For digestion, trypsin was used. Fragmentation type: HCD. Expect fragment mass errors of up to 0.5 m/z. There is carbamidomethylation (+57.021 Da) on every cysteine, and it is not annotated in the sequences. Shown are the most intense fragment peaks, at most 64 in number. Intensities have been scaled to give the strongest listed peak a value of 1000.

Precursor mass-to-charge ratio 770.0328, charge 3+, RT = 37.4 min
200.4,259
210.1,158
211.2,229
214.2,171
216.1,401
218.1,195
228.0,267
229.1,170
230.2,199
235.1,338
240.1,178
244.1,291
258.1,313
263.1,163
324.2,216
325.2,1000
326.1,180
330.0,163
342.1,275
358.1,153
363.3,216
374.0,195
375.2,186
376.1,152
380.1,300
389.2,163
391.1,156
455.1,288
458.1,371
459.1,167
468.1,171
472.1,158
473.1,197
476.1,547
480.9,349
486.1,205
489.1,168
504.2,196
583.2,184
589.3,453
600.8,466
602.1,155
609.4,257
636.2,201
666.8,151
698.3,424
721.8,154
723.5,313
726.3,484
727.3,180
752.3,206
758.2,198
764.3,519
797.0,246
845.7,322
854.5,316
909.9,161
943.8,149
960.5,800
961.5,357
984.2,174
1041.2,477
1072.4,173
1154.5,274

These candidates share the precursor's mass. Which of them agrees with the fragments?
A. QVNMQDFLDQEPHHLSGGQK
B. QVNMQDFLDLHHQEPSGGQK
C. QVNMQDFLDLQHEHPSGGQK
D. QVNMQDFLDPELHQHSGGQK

A, which is QVNMQDFLDQEPHHLSGGQK. The b and y ion matches total 18 for A, 14 for B, 15 for C and 14 for D.

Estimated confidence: secure
Identified fragments: {"b2-H2O": 210.1, "b2": 228.0, "b3": 342.1, "y4": 389.2, "b4-H2O": 455.1, "b4": 473.1, "y5": 476.1, "y9(2+)": 480.9, "b5-H2O": 583.2, "y6": 589.3, "y11(2+)": 609.4, "y12(2+)": 666.8, "b6-H2O": 698.3, "y13(2+) or b12(2+)": 723.5, "y7": 726.3, "y7 M+1": 727.3, "p-H2O(3+)": 764.3, "y14(2+)": 797.0, "y15(2+)": 854.5, "y9 or b16(2+)": 960.5, "y17(2+)": 984.2, "y18(2+)": 1041.2, "b19-H2O(2+) or y10-NH3": 1072.4}